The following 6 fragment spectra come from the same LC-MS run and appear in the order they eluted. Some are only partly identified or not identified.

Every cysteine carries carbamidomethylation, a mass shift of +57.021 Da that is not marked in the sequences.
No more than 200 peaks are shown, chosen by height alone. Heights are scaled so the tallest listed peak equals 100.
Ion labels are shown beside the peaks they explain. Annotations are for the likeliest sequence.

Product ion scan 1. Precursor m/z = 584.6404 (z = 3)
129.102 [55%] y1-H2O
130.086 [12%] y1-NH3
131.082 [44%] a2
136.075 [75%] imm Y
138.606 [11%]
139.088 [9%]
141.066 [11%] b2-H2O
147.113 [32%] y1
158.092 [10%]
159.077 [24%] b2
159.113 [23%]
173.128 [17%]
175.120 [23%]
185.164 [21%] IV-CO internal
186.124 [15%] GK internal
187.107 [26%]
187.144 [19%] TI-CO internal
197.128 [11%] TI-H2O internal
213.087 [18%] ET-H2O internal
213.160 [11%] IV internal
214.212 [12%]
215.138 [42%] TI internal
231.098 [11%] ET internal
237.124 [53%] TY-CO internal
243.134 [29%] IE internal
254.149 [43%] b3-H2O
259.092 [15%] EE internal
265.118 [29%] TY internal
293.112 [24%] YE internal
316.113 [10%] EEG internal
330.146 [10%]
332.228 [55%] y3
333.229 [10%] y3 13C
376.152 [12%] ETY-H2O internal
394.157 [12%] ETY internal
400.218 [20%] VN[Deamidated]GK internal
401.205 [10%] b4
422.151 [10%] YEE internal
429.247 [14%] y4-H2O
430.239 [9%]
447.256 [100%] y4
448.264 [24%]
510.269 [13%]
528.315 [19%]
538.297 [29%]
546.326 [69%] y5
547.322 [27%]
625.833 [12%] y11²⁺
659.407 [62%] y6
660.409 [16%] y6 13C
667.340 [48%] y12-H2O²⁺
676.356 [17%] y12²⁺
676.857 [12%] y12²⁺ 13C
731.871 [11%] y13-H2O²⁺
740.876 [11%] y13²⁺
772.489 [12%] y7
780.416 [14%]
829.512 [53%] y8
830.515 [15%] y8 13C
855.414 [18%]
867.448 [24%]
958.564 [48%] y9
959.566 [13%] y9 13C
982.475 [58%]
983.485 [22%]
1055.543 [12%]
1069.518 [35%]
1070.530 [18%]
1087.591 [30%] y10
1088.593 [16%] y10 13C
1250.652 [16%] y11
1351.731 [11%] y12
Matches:
1) GTIETYEEGLIVN[Deamidated]GKK	confident
Elemental formula: C77H126N18O28
Mass error: +0.3 ppm
Share of listed intensity explained: 74%
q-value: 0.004

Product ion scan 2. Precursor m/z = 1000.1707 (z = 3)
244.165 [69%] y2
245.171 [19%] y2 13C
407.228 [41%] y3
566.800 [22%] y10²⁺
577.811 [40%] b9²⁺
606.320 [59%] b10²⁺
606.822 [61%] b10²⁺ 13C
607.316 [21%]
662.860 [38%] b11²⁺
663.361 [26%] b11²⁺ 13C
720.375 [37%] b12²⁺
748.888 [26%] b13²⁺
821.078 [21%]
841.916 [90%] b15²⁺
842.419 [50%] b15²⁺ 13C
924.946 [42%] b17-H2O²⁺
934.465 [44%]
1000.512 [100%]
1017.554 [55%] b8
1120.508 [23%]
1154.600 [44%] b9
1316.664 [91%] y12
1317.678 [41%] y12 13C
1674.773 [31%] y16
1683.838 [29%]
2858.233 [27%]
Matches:
1) WRYPSLTIHGIN[Deamidated]GADPSPNQTTAIYPK	fairly confident
Elemental formula: C136H204N36O41
Mass error: -2.7 ppm
Share of listed intensity explained: 77%
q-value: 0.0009

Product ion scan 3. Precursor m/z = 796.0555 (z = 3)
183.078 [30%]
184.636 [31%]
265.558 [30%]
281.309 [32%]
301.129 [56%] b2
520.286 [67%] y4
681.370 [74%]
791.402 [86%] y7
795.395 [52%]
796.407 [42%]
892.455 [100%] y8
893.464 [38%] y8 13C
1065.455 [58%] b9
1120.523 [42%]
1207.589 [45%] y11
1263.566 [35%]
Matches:
1) YHTAAEYTQISDITGVDFPTR picked at isotope +1	fairly confident
Elemental formula: C106H157N27O36
Share of listed intensity explained: 55%
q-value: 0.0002

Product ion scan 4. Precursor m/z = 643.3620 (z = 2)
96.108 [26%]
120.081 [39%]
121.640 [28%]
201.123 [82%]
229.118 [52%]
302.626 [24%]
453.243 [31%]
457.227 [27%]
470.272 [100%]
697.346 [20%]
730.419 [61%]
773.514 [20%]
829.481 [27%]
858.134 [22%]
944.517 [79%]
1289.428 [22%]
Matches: unknown

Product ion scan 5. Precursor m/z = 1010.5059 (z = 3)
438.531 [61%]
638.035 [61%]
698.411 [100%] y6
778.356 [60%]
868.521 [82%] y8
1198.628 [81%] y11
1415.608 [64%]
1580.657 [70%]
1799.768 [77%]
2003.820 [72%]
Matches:
1) EVTVTEVDENEAVDSLVNESGLPEILAR picked at isotope +2	tentative

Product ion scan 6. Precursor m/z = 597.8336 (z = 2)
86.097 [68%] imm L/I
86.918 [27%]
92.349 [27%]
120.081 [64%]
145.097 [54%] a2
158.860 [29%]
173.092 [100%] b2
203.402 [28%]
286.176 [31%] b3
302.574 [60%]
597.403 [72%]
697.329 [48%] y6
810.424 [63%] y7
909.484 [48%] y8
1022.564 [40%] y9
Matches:
1) TALVLALEETL + a sodium ion in place of a proton (+21.982 Da) (site open)	tentative

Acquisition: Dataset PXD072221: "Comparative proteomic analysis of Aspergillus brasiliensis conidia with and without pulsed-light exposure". The biological source of the sample is Aspergillus brasiliensis CBS 101740. Sample conditions: strain: CBS 101740; material: conidia; treatment: pulsed light; dose: 1.24 J/cm2. The peptides come from proteins digested with trypsin. Spectrometer: Q Exactive HF.